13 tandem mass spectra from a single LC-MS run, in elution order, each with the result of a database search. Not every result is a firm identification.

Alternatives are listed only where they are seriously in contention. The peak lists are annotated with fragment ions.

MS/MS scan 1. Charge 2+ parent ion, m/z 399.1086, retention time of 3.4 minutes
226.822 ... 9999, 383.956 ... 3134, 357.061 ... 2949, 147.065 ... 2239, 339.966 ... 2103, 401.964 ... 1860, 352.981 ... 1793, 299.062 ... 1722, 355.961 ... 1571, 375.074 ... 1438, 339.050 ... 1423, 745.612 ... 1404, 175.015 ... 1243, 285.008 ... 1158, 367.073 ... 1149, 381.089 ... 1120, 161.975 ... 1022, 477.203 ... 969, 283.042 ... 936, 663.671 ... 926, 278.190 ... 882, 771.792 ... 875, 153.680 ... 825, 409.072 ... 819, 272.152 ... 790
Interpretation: unidentified
Measured neutral mass: 796.203 Da

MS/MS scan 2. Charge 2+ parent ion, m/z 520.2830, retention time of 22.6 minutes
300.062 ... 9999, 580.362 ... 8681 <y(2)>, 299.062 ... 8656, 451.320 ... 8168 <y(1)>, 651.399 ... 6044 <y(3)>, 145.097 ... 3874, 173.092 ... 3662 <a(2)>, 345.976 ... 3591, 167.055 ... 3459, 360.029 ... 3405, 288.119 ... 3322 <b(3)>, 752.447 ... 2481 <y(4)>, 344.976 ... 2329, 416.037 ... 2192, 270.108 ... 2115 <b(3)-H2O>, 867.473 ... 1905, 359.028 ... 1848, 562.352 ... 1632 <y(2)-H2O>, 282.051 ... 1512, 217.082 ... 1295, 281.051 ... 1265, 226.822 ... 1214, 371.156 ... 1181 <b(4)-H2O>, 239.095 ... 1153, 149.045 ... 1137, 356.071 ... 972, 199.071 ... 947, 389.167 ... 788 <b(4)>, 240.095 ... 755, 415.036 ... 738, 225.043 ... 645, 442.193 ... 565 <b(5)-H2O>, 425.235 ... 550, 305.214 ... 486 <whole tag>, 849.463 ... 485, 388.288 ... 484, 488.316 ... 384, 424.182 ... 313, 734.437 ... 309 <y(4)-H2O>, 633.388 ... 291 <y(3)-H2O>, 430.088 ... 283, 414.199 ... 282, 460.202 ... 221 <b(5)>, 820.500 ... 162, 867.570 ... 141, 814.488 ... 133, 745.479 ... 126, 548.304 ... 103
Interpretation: [Acetyl]-ASSTAEK[TMTpro], 40%; alternatively something unlisted, 60%
Measured neutral mass: 1038.551 Da

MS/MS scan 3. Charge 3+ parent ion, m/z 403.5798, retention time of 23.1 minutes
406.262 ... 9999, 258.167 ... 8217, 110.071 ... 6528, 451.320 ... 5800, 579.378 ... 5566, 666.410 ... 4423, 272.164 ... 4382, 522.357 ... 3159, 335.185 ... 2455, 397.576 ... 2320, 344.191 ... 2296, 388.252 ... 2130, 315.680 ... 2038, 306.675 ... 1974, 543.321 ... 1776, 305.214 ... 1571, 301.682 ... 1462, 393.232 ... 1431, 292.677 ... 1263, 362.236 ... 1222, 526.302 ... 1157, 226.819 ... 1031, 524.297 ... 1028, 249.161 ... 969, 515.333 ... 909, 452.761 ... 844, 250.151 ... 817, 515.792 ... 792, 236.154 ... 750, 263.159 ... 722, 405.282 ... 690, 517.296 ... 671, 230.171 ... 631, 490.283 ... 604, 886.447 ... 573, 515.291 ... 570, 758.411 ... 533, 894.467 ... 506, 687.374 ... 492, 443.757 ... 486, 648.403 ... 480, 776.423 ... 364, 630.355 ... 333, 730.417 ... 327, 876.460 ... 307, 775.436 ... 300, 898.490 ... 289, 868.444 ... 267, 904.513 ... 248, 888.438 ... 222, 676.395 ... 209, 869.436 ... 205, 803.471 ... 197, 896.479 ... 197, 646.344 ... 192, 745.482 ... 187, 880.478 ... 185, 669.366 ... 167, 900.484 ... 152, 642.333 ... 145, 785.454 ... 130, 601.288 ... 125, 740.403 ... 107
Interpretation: none found
Measured neutral mass: 1207.718 Da

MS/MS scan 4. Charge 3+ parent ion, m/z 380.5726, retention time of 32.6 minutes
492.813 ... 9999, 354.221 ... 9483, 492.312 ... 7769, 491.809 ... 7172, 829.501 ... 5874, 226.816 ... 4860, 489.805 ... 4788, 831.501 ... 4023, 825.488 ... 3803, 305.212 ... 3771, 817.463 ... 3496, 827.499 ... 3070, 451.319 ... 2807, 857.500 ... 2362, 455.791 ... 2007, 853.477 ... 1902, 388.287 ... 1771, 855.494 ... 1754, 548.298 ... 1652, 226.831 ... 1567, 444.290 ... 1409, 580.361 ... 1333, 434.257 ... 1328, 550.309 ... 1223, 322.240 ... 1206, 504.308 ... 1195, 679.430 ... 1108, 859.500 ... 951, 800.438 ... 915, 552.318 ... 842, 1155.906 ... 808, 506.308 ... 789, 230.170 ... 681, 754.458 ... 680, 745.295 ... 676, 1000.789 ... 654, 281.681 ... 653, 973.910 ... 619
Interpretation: no peptide assigned
Measured neutral mass: 1138.696 Da

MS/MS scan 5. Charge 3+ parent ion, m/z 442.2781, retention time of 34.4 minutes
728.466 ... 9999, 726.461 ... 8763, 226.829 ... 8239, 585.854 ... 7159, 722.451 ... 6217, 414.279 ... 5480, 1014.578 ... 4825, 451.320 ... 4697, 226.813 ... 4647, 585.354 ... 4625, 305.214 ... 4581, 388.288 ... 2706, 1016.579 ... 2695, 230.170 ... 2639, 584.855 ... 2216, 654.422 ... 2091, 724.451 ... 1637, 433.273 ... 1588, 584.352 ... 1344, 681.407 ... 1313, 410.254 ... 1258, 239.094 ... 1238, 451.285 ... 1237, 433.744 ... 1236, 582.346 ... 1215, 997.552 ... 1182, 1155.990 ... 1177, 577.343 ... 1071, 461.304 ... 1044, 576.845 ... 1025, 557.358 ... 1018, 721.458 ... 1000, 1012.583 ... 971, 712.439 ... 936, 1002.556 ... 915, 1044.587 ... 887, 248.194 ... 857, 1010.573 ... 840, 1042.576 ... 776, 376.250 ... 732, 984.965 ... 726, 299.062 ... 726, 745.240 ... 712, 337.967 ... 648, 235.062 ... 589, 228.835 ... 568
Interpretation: no confident match
Measured neutral mass: 1323.812 Da

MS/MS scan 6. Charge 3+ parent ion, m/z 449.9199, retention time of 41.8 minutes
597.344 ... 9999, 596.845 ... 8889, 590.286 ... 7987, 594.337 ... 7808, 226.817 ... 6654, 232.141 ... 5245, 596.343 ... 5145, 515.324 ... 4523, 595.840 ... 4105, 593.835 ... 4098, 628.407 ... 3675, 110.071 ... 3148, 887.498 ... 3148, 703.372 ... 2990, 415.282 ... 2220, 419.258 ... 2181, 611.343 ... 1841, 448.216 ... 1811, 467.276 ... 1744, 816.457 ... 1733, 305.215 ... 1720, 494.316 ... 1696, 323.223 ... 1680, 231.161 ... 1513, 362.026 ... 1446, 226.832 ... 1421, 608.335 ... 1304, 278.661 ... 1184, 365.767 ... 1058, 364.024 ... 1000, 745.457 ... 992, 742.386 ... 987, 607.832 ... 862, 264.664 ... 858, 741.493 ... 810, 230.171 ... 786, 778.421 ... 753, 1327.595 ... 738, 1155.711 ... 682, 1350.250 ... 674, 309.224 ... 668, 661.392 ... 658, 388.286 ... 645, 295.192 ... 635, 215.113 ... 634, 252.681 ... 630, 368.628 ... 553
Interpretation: not identified
Measured neutral mass: 1346.738 Da
Some peaks fit a peptide that may have been co-isolated: [TMTpro]-RALIAASEGR/3 at m/z 449.94, with y(2) 232.141, y(4) 448.216, y(6) 590.286, y(7) 703.372, y(8) 816.457, y(9) 887.498

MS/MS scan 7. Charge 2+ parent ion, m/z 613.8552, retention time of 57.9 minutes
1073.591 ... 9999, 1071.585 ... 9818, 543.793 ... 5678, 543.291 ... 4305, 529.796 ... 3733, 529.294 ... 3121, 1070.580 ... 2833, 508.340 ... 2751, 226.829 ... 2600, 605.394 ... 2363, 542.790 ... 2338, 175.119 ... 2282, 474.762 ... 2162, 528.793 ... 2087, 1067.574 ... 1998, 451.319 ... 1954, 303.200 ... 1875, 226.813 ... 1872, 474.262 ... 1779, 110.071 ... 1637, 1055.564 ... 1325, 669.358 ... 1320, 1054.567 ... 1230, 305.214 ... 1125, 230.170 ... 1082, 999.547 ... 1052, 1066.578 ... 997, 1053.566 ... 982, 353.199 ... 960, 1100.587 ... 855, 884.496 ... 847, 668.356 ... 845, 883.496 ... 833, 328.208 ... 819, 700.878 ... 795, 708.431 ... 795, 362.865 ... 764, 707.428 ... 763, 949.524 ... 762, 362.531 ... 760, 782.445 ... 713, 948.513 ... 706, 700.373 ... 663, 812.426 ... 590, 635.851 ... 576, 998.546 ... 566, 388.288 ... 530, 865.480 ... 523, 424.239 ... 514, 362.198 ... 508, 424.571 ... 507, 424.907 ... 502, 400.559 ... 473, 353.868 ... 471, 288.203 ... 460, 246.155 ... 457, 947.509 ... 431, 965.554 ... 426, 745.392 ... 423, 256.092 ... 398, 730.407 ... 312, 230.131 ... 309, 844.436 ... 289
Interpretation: not identified
Measured neutral mass: 1225.696 Da

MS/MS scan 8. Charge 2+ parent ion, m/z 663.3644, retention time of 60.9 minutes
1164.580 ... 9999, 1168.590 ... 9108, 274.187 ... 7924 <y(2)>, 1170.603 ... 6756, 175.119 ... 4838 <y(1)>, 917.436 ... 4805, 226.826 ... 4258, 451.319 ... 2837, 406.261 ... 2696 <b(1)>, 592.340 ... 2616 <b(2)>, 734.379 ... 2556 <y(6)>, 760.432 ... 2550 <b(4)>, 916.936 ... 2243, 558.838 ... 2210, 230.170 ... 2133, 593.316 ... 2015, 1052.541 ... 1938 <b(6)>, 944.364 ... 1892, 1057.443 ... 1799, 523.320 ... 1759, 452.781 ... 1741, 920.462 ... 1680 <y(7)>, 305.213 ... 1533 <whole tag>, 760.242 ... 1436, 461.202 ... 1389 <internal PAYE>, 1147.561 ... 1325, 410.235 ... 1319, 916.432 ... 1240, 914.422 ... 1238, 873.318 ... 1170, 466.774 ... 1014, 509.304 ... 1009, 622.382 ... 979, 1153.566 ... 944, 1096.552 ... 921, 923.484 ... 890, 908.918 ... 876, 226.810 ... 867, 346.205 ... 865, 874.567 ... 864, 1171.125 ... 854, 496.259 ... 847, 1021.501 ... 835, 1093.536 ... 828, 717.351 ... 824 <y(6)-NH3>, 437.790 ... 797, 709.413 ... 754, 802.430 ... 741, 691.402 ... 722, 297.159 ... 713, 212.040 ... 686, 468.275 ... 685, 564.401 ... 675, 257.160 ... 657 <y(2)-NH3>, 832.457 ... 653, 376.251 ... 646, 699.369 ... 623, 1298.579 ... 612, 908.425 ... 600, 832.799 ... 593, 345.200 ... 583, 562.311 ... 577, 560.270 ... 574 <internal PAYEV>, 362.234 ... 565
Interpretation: [TMTpro]-TWPAYEVR, 85%; alternatively something unlisted, 15%
Explained intensity: 27%; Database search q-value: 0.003; Measured neutral mass: 1324.714 Da

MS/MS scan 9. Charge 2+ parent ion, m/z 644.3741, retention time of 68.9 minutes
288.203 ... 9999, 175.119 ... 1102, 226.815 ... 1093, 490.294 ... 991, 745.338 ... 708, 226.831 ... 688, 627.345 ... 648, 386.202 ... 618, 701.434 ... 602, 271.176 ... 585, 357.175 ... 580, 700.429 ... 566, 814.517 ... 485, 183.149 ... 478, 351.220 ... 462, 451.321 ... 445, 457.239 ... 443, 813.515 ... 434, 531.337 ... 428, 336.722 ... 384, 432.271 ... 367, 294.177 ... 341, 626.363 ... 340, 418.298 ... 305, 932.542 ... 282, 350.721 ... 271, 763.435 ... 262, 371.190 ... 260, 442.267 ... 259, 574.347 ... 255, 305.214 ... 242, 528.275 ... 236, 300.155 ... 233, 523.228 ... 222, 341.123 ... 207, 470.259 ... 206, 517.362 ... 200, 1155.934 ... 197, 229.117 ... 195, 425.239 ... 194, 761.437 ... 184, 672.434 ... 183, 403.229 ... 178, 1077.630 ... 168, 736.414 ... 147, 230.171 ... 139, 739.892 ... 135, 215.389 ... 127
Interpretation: none found
Measured neutral mass: 1286.734 Da

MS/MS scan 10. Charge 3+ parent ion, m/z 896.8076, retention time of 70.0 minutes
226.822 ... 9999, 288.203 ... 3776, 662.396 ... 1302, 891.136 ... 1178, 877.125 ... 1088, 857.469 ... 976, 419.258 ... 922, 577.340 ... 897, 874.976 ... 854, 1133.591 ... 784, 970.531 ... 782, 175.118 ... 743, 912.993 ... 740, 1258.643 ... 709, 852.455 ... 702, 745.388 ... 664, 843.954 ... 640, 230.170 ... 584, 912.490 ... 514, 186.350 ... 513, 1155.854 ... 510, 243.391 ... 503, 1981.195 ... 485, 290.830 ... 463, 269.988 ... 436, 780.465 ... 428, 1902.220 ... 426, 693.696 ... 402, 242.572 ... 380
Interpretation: none found
Measured neutral mass: 2687.401 Da

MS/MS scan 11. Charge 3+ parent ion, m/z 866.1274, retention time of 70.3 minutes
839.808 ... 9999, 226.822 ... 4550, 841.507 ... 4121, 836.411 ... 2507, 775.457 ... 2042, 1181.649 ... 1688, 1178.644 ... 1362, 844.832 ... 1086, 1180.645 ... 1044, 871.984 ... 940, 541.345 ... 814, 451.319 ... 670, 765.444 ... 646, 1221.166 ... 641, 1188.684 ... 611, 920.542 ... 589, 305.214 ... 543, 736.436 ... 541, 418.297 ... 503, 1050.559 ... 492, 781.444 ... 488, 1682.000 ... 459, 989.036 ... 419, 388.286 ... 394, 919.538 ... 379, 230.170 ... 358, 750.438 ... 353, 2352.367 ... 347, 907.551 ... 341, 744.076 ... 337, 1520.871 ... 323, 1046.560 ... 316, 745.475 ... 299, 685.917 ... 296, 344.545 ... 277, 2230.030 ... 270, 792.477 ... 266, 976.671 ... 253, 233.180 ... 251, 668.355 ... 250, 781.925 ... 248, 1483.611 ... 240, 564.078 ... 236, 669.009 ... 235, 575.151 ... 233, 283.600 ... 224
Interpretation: no peptide assigned
Measured neutral mass: 2595.360 Da

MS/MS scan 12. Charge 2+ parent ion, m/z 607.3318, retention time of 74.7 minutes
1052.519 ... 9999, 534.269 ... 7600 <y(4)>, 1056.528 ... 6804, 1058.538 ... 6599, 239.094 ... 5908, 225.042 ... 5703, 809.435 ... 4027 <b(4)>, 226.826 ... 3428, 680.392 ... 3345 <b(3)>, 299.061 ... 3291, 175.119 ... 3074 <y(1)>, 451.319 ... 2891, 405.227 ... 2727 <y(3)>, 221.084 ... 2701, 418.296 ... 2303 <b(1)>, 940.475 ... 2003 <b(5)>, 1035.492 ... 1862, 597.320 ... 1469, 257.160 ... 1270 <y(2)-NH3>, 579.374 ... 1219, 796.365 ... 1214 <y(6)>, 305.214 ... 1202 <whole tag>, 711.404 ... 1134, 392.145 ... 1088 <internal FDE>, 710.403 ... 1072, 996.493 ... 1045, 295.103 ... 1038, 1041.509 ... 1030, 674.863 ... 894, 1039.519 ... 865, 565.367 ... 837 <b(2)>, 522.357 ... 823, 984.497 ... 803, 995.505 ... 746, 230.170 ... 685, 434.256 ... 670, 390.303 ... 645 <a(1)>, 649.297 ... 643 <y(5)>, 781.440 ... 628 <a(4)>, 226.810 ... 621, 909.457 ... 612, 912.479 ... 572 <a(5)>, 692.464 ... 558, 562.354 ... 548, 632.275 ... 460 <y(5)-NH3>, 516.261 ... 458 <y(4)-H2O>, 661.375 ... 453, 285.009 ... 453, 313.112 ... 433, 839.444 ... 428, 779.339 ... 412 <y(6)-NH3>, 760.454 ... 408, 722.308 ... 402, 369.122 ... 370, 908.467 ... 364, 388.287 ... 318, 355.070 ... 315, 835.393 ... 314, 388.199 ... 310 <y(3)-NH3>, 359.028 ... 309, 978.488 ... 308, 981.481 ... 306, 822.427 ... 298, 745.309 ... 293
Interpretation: [TMTpro]-IFDEMVR, 95%
Explained intensity: 33%; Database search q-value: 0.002; Measured neutral mass: 1212.649 Da

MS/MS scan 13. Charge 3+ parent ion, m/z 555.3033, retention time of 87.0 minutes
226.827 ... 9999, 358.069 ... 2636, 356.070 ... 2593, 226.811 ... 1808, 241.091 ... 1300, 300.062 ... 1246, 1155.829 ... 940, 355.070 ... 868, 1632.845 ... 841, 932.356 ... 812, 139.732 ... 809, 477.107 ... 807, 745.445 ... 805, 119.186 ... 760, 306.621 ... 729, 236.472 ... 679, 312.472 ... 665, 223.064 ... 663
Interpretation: none found
Measured neutral mass: 1662.888 Da

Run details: Biological source: Bdellovibrio bacteriovorus HD100. Experimental condition: strain: HD100 and K-12 MG1655; material: cell pellet; genotype: wild type; medium: Ca/HEPES buffer. Protein digestion was performed with trypsin. Tandem mass spectra were obtained on Orbitrap Fusion Lumos.